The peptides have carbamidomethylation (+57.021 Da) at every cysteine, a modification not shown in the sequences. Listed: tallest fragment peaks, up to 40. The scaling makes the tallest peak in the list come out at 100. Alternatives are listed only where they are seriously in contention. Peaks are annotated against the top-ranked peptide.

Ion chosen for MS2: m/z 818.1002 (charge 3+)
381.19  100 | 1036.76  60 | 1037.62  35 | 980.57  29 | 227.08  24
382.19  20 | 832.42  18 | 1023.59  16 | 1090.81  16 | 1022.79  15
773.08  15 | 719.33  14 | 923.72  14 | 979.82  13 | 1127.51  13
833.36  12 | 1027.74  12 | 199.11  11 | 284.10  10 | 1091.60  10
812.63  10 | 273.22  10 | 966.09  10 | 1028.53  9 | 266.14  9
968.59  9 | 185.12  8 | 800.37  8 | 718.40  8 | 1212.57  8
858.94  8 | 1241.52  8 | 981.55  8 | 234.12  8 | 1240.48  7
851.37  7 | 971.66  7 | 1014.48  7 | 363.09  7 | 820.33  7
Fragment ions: -
Sequences that fit: no peptide assigned

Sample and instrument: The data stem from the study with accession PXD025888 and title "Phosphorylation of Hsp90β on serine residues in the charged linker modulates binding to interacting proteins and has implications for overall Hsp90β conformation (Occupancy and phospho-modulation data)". This sample is of Homo sapiens origin. The mass spectrometer used for acquisition was Orbitrap Fusion. The fragment scans are low resolution (about ±0.5 m/z).